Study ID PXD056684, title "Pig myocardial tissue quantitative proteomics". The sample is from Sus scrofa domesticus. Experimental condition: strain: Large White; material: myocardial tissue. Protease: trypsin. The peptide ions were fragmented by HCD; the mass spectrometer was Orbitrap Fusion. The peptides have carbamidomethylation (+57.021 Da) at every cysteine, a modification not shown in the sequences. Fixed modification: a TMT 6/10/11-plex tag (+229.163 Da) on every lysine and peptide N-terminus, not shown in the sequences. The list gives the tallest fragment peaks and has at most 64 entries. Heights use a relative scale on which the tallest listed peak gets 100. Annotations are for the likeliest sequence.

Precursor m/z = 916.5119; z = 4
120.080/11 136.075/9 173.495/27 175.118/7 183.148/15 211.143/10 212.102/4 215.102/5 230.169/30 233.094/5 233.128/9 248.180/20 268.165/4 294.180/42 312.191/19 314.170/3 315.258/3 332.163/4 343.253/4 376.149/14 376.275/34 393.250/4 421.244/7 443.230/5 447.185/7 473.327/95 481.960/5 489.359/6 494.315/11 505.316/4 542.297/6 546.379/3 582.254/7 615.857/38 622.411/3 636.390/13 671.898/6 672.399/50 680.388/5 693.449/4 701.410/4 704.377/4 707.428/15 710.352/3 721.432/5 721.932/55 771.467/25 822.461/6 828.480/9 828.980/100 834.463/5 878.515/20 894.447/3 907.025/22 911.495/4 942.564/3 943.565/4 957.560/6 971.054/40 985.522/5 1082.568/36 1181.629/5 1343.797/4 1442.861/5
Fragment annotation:
mz,ion
376.28,y1 +K
473.33,y2 +P
636.39,y3 +Y
707.43,y4 +A
822.46,y5 +D
985.52,y6 +Y
1082.57,y7 +P
1181.63,y8 +V
343.25,b1 +I
494.32,b5(2+)
615.86,b7(2+) +QD
1343.80,b8 +L
672.40,b8(2+)
1442.86,b9 +V
721.93,b9(2+)
771.47,b10(2+) +V
828.98,b11(2+) +D
878.52,b12(2+) +V
907.03,b13(2+) +G
971.05,b14(2+) +Q
315.26,a1
183.15,int(PL-28)
211.14,int(PL)
215.10,int(VD)
233.09,int(TM)
294.18,int(PLT-18)
312.19,int(PLT)
314.17,int(VVD)
332.16,int(TMV)
376.15,int(PYD)
443.23,int(PLTM)
447.19,int(PYDA)
542.30,int(PLTMV)
136.08,Y immonium
230.17,cleaved tag
Sequence: IKTADQDLVVDVGQPLTMVVPYDAYPK
Probability: 99%
Mods: only the fixed ones
Molecular formula: C159[13C]12H275N34[15N]3O48S
Explained intensity: 80%
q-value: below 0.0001